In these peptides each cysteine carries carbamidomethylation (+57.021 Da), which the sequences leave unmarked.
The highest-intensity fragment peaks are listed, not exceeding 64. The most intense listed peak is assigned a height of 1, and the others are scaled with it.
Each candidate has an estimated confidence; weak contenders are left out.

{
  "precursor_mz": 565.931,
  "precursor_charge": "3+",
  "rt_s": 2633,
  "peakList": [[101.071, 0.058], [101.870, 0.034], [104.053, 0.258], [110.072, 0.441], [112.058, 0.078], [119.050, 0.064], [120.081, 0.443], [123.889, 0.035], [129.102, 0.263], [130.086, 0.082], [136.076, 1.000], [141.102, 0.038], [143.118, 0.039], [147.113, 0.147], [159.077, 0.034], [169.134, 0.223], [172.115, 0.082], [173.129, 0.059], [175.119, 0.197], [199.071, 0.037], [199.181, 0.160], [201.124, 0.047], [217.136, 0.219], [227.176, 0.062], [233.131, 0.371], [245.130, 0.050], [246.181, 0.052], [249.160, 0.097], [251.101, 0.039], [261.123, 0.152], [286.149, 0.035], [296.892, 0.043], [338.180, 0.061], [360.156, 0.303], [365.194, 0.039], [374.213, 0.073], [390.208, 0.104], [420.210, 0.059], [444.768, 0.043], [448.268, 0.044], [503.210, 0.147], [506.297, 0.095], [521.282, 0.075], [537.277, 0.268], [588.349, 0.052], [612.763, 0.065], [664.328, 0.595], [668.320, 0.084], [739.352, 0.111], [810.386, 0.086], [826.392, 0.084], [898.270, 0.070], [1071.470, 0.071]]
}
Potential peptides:
1. MIINHNM[Oxidation]SAM[Oxidation]FAQR: likely, 70%
2. M[Oxidation]IINHNMSAM[Oxidation]FAQR: unlikely, 30%
The site of the modification is ambiguous.
Measured neutral mass: 1694.771 Da
Ions assigned under the best match: 120.08 = F immonium | 110.07 = H immonium | 104.05 = M immonium | 217.14 = a_2 | 175.12 = y_1 | 739.35 = y_6 | 826.39 = y_7 | 668.32 = y_5 | 521.28 = y_4 | 374.21 = y_3 | 612.76 = y_10++ | 101.07 = Q immonium | 245.13 = b_2 | 365.19 = internal INH | 286.15 = y_2-NH3

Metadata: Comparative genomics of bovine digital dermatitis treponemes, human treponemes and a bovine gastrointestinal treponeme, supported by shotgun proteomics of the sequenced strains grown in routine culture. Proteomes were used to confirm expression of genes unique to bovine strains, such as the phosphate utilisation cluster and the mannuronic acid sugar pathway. Sample conditions: organism: Treponema pedis; material: cell pellet. Proteolytic enzyme: trypsin. Analysis was carried out on Q Exactive.